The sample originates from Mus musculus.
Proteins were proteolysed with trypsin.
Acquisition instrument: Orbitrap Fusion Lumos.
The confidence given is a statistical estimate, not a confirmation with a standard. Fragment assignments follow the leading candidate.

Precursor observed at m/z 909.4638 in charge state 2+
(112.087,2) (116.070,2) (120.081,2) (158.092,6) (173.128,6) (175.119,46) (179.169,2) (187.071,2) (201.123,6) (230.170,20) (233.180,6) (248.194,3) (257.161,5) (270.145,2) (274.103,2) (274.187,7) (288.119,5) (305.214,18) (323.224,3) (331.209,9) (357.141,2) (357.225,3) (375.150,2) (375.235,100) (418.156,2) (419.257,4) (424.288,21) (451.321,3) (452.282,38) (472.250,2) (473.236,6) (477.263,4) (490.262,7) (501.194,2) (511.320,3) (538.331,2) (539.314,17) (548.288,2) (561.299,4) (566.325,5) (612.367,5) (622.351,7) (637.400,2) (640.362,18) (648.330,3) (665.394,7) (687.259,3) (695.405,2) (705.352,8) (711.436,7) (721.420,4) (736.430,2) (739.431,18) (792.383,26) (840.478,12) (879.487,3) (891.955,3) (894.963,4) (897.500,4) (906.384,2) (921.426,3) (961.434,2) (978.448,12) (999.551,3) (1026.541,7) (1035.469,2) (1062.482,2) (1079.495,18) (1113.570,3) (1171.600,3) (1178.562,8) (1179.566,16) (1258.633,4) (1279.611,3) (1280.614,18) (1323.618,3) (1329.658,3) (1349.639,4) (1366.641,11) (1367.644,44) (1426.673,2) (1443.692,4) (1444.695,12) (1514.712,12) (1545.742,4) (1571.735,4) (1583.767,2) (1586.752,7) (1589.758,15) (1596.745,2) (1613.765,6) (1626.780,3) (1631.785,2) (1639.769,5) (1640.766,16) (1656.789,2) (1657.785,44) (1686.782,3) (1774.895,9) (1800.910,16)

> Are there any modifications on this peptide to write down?
Yes, specifically a TMTpro tag on the N-terminus.

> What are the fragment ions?
m/z 175.119: y1+
m/z 274.187: y2+
m/z 375.235: y3+
m/z 490.262: y4+
m/z 561.299: y5+
m/z 648.330: y6+
m/z 705.352: y7+
m/z 792.383: y8+
m/z 921.426: y9+
m/z 978.448: y10+
m/z 1079.495: y11+
m/z 1178.562: y12+
m/z 1279.611: y13+
m/z 1366.641: y14+
m/z 452.282: b1+
m/z 539.314: b2+
m/z 640.362: b3+
m/z 739.431: b4+
m/z 840.478: b5+
m/z 897.500: b6+
m/z 1026.541: b7+
m/z 1113.570: b8+
m/z 1443.692: b12+
m/z 158.092: y1-NH3+
m/z 257.161: y2-NH3+
m/z 357.225: y3-H2O+
m/z 472.250: y4-H2O+
m/z 473.236: y4-NH3+
m/z 622.351: b3-H2O+
m/z 721.420: b4-H2O+
m/z 879.487: b6-H2O+
m/z 424.288: a1+
m/z 511.320: a2+
m/z 612.367: a3+
m/z 711.436: a4+
m/z 173.128: TV-CO internal
m/z 187.071: GE internal
m/z 201.123: TV internal
m/z 274.103: GES internal
m/z 288.119: TGE internal
m/z 375.150: TGES internal
m/z 112.087: Imm-R-NH3
m/z 120.081: Imm-F
m/z 305.214: tag ion

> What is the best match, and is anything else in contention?
[TMTpro]-FSTVTGESGSADTVR (confident)

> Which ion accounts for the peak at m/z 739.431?
The peak at m/z 739.431 is the ion b4+, which here means the first 4 residues (FSTV), charge 1+.

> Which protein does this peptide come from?
Catalase (Cat, P24270), residues 113 to 127.

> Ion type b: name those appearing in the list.
b1, b2, b3, b4, b5, b6, b7, b8 and b12.

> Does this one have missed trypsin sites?
No, none.